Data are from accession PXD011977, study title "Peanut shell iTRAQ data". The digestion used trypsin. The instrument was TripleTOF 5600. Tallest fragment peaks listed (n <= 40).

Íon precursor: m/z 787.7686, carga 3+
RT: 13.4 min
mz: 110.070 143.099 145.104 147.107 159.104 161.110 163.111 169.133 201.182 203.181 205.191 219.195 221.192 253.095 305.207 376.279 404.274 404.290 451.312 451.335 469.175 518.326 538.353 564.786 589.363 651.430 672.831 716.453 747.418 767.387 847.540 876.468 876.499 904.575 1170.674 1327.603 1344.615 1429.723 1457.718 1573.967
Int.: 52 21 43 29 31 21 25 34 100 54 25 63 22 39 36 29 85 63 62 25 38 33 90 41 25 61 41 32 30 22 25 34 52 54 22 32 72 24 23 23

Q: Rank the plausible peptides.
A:
  (itraq8)-VNAGTEHDTDLGPVISK(itraq8) (99%)

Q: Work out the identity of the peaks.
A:
538.353 y2
404.274 b1
1344.615 b10
451.312 y1
651.430 y3
904.575 y6
110.070 H immonium
564.786 b8²⁺
672.831 b10²⁺
876.468 b6
518.326 b2
1327.603 b10-NH3
747.418 b5
376.279 a1
847.540 y5
589.363 b3
1429.723 a11
1457.718 b11

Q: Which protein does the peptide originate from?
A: methylmalonate-semialdehyde dehydrogenase (CoA acylating) (Ahy_B03g063331, A0A444ZX37), residues 348 to 364 (other genes whose proteins hold it: 1).

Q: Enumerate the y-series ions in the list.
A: y1, y2, y3, y5 and y6.